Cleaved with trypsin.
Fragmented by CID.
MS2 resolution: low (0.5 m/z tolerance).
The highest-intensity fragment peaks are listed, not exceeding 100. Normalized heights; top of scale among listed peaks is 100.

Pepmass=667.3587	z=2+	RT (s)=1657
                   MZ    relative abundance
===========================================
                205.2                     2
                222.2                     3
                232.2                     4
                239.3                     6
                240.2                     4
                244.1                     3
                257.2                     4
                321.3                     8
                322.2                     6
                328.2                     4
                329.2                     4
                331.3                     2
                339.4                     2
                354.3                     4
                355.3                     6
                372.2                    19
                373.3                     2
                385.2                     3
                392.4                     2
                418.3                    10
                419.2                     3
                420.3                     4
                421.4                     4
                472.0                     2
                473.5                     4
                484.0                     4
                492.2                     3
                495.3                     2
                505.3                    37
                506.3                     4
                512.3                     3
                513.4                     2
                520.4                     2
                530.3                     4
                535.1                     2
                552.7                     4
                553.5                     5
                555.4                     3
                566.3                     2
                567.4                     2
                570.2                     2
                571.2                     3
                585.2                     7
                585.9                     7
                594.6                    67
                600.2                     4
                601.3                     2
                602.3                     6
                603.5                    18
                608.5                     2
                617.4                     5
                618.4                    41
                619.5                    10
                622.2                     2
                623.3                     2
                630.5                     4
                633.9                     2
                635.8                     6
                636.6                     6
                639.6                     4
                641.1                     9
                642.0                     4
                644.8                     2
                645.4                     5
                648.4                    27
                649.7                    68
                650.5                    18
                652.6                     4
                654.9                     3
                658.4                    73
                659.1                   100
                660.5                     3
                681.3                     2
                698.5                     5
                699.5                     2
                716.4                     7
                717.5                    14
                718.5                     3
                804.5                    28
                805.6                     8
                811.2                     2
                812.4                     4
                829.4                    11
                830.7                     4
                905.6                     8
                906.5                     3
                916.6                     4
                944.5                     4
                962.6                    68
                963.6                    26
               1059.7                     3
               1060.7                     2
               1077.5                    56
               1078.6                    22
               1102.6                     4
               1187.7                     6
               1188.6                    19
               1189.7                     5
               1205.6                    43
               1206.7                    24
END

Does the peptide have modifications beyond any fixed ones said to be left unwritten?
The answer is no.

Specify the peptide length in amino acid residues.
13 residues in total.

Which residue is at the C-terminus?
It is arginine (R).

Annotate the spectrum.
y2 at 232.2, y3 at 331.3, y4 at 418.3, y5 at 505.3, y6 at 618.4, y7 at 717.5, y8 at 804.5, y9 at 905.6, y10 at 962.6, y11 at 1077.5, y12 at 1205.6, y12 2+ at 603.5, b2 at 257.2, b3 at 372.2, b6 at 617.4, b7 at 716.4, b8 at 829.4, b9 at 916.6, b11 at 1102.6, y10-H2O at 944.5, y12-H2O at 1187.7, y12-NH3 at 1188.6, y12-H2O 2+ at 594.6, b2-H2O at 239.3, b3-H2O at 354.3, b3-NH3 at 355.3, b5-H2O at 512.3, b7-H2O at 698.5, b8-NH3 at 812.4, p-H2O 2+ at 658.4, b3 13C at 373.3, y4 13C at 419.2, y5 13C at 506.3, y6 13C at 619.5, y7 13C at 718.5, y8 13C at 805.6, y9 13C at 906.5, y10 13C at 963.6, y11 13C at 1078.6, y12-NH3 13C at 1189.7, y12 13C at 1206.7

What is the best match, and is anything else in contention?
KQDGTSVISSVGR [0.99]

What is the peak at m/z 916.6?
Assignment for m/z 916.6: b9, i.e. the first 9 residues (KQDGTSVIS), charge 1+.

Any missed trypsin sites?
Cleavage was missed after K1, for a total of 1.

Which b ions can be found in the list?
b2, b3, b6, b7, b8, b9 and b11.